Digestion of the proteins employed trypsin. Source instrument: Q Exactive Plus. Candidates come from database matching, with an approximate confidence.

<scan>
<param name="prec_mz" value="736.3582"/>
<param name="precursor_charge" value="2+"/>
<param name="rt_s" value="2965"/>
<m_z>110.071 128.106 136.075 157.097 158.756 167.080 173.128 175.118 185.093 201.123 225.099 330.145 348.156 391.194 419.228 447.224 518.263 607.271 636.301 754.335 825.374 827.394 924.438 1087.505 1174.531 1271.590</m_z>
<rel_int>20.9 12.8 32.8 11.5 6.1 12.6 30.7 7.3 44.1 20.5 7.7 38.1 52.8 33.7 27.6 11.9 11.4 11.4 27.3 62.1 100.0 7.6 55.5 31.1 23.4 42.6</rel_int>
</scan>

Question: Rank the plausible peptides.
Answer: VTPSYVAFTDSER - 99%

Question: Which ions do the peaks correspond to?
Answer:
175.118	y_1
391.194	y_3
607.271	y_5
754.335	y_6
825.374	y_7
924.438	y_8
1087.505	y_9
1174.531	y_10
1271.590	y_11
636.301	y_11++
201.123	b_2
173.128	a_2
157.097	int(PS-CO)
167.080	int(PS-H2O)
185.093	int(PS)
330.145	int(PSY-H2O)
348.156	int(PSY)
419.228	int(VAFT)
447.224	int(PSYV)
518.263	int(PSYVA)
136.075	immonium Y